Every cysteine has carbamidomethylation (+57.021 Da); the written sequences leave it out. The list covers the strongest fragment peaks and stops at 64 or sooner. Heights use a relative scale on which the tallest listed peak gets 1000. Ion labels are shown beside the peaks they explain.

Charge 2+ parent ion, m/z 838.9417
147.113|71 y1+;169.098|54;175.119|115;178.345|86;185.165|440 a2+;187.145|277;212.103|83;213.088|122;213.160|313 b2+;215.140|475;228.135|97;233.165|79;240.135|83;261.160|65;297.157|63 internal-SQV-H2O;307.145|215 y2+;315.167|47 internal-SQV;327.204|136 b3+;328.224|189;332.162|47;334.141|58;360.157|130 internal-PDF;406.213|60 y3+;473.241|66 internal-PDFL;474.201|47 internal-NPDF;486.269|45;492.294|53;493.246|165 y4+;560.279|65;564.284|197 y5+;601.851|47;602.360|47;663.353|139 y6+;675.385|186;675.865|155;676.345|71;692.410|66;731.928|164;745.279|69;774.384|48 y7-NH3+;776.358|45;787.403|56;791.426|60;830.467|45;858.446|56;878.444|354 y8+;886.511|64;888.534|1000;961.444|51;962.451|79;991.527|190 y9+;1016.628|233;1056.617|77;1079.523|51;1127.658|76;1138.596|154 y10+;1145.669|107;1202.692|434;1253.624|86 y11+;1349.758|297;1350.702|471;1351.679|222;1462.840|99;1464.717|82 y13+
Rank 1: VINPDFLSQVASVCK
Conf.: 99%
Mods: only the fixed ones; Theoretical neutral mass: 1675.8603 Da; Explained intensity: 32%; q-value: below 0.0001
Likely co-fragmented peptide: TLLFGEKPVTVFGIR (2+, m/z 838.99): y1+ 175.119, b2+ 215.140, b3+ 328.224, y4+ 492.294, y6+ 692.410, b8+ 886.511, y8+ 888.534, y9+ 1016.628, y10+ 1145.669, y11+ 1202.692, y12+ 1349.758, y13+ 1462.840

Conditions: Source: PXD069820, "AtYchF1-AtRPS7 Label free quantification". Species of origin: Arabidopsis thaliana. Sample details: material: whole seedlings; time: 11 days old. Cleaved with trypsin. Spectra were recorded on Orbitrap Fusion Lumos using HCD fragmentation.